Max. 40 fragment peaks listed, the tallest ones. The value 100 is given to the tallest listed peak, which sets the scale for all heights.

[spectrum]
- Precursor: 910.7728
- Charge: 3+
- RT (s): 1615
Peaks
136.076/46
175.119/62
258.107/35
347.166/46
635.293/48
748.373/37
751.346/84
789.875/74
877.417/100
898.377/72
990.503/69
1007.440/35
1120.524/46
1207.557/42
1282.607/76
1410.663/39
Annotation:
136.076 Y immonium
175.119 y1
258.107 internal-QE
347.166 y3
635.293 y5
748.373 y6
877.417 y7
990.503 y8
1007.440 b8
1120.524 b9
1207.557 b10
1282.607 y10
1410.663 y11
Call: FESTRQEELSLQEYLELC(cam)KGDR (0.99)
Modifications: carbamidomethylation on C18
Elemental formula: C116H184N32O42S
Calculated mass: 2729.2967 Da
Cleavages seen: 11 of 21
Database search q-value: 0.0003
Observed mass: 2729.297 Da

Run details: The sample: material: biological traces on historical clothing; extract: SDS-PAGE single band, trypsin digest. Enzymatic digestion was performed using trypsin. Mass spectrometer: Orbitrap Astral.